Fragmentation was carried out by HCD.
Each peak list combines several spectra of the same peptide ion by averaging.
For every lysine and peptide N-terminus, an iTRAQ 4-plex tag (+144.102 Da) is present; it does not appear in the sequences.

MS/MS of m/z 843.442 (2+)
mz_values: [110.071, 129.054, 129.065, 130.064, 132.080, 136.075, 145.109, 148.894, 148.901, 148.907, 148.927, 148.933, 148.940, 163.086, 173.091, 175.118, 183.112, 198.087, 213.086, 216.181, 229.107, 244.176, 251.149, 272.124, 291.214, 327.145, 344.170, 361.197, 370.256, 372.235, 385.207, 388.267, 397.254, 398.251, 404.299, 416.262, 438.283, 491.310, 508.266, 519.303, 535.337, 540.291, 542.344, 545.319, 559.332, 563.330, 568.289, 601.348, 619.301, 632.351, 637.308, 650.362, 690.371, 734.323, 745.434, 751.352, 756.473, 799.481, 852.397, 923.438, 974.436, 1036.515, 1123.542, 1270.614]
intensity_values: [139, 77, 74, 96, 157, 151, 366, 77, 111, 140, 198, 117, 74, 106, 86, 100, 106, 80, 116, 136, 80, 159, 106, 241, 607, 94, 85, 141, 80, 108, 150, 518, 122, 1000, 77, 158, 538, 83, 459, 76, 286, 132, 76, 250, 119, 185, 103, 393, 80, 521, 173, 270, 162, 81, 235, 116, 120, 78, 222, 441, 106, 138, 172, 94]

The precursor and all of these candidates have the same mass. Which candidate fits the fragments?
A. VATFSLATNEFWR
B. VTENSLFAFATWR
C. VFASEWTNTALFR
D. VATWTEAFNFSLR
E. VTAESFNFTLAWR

A, peptide VATFSLATNEFWR. How many b and y ions does each candidate match? 14 for A, 3 for B, 3 for C, 4 for D and 7 for E.

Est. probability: 99%
Peak labels: [(145.109, "intact tag"), (173.091, "AT internal"), (175.118, "y1"), (216.181, "a1"), (244.176, "b1"), (344.170, "y2-NH3"), (361.197, "y2"), (388.267, "a3"), (398.251, "b3-H2O"), (416.262, "b3"), (508.266, "y3"), (535.337, "a4"), (545.319, "b4-H2O"), (563.330, "b4"), (619.301, "y4-H2O"), (632.351, "b5-H2O"), (637.308, "y4"), (650.362, "b5"), (734.323, "y5-NH3"), (745.434, "b6-H2O"), (751.352, "y5"), (852.397, "y6"), (923.438, "y7"), (1036.515, "y8"), (1123.542, "y9"), (1270.614, "y10")]